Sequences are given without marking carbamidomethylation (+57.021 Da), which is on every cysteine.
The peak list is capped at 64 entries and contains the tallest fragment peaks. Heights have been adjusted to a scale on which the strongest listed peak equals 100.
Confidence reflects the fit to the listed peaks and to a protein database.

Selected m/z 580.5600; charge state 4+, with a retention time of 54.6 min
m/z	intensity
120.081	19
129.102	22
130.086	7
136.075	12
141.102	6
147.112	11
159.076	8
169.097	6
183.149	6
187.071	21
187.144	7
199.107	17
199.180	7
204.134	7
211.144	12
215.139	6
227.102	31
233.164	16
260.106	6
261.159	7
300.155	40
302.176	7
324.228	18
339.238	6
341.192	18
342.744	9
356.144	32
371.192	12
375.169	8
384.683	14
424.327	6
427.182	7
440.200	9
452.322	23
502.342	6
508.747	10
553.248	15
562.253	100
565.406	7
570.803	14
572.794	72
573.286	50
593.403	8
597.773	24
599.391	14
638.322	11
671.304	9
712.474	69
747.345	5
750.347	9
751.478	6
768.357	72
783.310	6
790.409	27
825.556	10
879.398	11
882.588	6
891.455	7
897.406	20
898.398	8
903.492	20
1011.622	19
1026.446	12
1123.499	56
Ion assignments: 147.112 -> y1, 204.134 -> y2, 341.192 -> y3, 671.304 -> y6, 768.357 -> y7, 384.683 -> y7^2, 897.406 -> y8, 1026.446 -> y9, 1123.499 -> y10, 562.253 -> y10^2, 375.169 -> y10^3, 597.773 -> y11^2, 747.345 -> y14^2, 261.159 -> b2, 599.391 -> b5, 712.474 -> b6, 825.556 -> b7, 1011.622 -> b9, 129.102 -> y1-H2O, 130.086 -> y1-NH3, 750.347 -> y7-H2O, 879.398 -> y8-H2O, 440.200 -> y8-H2O^2, 553.248 -> y10-H2O^2, 233.164 -> a2, 141.102 -> int. AP-CO, 159.076 -> int. GE-CO, 169.097 -> int. AP, 183.149 -> int. PL-CO, 187.071 -> int. GE, 199.107 -> int. PE-CO, 211.144 -> int. PL, 227.102 -> int. PE, 300.155 -> int. IGE, 324.228 -> int. PLL, 339.238 -> int. LKP, 356.144 -> int. PEE, 371.192 -> int. GELA, 427.182 -> int. APEE, 452.322 -> int. LKPL, 120.081 -> immonium F
Peptide: FLKPLLIGELAPEEPSQDHGK at M+1 (90%)
Modified residues: none; Calculated mass: 2317.2318 Da; Cleavages seen: 14 of 20; From protein: Acyl-CoA 6-desaturase (FADS2, O95864); Location: 85-105; Precursor neutral mass: 2318.211 Da (M+1 peak)

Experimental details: The analysed material came from Homo sapiens. Proteins were proteolysed with trypsin. Tandem mass spectra were obtained by HCD.